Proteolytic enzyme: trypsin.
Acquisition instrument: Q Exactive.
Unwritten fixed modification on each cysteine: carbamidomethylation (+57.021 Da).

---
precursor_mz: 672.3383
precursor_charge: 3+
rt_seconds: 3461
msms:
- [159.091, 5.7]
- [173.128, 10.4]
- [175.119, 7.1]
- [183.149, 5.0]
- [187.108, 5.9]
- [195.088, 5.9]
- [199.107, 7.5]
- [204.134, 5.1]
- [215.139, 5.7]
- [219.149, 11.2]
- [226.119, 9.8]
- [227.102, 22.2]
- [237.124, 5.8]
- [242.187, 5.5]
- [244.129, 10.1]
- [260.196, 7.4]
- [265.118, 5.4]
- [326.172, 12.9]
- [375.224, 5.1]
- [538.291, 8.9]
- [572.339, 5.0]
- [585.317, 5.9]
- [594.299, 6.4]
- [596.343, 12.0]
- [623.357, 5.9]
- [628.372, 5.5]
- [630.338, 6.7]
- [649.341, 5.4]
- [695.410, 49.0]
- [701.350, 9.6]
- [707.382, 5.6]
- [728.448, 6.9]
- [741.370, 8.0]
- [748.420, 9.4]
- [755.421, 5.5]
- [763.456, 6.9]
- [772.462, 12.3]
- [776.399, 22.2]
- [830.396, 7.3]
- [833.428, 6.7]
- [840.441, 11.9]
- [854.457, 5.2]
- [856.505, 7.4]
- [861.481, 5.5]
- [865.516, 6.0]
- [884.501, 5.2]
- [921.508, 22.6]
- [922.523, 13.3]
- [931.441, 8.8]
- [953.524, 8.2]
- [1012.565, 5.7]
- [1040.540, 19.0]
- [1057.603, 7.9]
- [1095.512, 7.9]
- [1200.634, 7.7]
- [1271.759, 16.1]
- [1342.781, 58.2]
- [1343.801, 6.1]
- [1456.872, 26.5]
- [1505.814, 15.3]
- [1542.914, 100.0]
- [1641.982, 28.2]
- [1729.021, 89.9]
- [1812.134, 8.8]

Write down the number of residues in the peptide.
17 residues in total.

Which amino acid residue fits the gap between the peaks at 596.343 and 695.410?
Gap 99.067: valine (V), residue mass 99.068.

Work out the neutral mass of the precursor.
It is 2013.993 Da, since (m/z − 1.00728) × 3 gives that value.

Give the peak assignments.
y2+ 260.196, y3+ 375.224, y4+ 538.291, y5+ 701.350, y6+ 830.396, y7+ 931.441, b6+ 596.343, b7+ 695.410, b9+ 921.508, y2-H2O+ 242.187

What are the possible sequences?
{"AGLKPEVPEYTEYYDKL": "confident"}
Further peaks fit a co-eluting peptide: FVGHKGDVLSVSIAKNLRQIVSASR, charge 4, m/z 671.13; its peaks: y1+ 175.119, b7+ 741.370, b8+ 840.441, b9+ 953.524, y11+ 1271.759, y14+ 1542.914, y15+ 1641.982, y16+ 1729.021